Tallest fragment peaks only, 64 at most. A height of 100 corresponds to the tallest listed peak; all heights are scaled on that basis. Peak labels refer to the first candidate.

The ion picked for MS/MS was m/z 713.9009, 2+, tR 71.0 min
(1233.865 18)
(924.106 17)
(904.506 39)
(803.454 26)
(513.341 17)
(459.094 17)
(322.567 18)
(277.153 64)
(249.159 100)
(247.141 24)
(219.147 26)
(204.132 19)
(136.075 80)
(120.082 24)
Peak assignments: imm F = 120.082; imm Y = 136.075; y(2) = 204.132; a(2) = 249.159; b(2) = 277.153; y(9) = 803.454; y(10) = 904.506
Best hit: YIFVTGGVVSSIGK, probability 0.90
PTMs: none
Calculated monoisotopic mass: 1425.7868 Da
Explained intensity: 72%
Protein's organism: Streptococcus pneumoniae
Neutral mass: 1425.787 Da
Order taken from the database: Y1-I2, F3-V4, G6-I12, G13-K14

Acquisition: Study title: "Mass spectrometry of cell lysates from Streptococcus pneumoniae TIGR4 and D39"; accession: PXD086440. Species listed for the study: Streptococcus pneumoniae TIGR4 and Streptococcus pneumoniae D39. The sample: strain: D39; genotype: wild type; material: cell lysate; extract: size-exclusion fractions 4-5, >10 kDa, SDS-PAGE band. Proteins were digested with trypsin. The spectra were recorded on Q Exactive HF.